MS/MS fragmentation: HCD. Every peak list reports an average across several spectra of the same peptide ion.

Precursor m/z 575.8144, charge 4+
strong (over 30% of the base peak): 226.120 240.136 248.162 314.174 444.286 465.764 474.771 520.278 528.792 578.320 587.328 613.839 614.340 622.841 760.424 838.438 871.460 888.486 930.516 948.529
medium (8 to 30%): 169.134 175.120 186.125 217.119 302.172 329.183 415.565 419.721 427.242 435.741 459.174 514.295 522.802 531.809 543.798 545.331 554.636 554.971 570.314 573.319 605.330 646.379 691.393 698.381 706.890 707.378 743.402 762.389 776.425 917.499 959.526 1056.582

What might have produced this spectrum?
EKAPRPAPTPQAPAQNTTPVTK
Probability: 99%
Alternative assignments: nothing close

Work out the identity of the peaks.
internal PQ 226.120, b2-18 240.136, y2 248.162, b3 329.183, b12(3+) 415.565, y8-18(2+) 435.741, y4 444.286, b9-18(2+) 465.764, b9(2+) 474.771, y10-17(2+) 520.278, y10(2+) 528.792, y5 545.331, b11-18(2+) 578.320, b11(2+) 587.328, b12-18(2+) 613.839, b12-17(2+) 614.340, b12(2+) 622.841, y6 646.379, b14-17(2+) 698.381, b14(2+) 706.890, y7-17 743.402, y7 760.424, y8-17 871.460, y8 888.486, b9-18 930.516, b9 948.529, y9 959.526, y10 1056.582

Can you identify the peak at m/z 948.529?
m/z 948.529 is identified as b9, representing the first 9 residues (EKAPRPAPT), charge 1+.